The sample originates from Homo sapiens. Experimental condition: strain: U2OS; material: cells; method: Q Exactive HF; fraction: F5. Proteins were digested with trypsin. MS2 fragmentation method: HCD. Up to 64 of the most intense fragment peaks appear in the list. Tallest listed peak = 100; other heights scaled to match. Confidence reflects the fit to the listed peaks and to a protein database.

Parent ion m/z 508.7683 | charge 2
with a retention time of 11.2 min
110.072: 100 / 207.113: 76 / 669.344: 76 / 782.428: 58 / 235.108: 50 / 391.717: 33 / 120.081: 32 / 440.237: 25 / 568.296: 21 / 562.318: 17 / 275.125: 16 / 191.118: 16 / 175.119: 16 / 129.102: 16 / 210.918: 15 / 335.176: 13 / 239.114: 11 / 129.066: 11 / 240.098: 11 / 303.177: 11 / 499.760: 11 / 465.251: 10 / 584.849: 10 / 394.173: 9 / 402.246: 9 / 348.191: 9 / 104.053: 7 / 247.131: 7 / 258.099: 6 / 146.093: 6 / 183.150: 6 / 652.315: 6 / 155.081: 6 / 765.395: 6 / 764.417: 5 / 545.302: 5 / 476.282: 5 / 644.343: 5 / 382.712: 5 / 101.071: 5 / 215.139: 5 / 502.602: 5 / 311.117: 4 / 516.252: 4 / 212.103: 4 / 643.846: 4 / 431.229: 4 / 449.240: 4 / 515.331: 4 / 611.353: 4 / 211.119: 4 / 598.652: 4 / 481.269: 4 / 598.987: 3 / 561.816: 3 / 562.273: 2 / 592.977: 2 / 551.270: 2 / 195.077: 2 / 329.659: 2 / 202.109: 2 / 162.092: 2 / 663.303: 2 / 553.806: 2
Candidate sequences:
- SFLTQHQR (prob. 0.99)
Modified residues: none
Calculated monoisotopic mass: 1015.5199 Da
Backbone bonds with an ion: 7 of 7
Order not fixed by the main ion series: none
Peak labels: 101.071 [Imm-Q], 110.072 [Imm-H], 120.081 [Imm-F], 175.119 [y1], 207.113 [a2], 215.139 [internal LT], 235.108 [b2], 303.177 [y2], 335.176 [y5^2+], 348.191 [b3], 382.712 [y6-H2O^2+], 391.717 [y6^2+], 431.229 [b4-H2O], 440.237 [y3], 449.240 [b4], 465.251 [y7^2+], 499.760 [parent-H2O^2+], 551.270 [y4-NH3], 568.296 [y4], 652.315 [y5-NH3], 669.344 [y5], 764.417 [y6-H2O], 765.395 [y6-NH3], 782.428 [y6]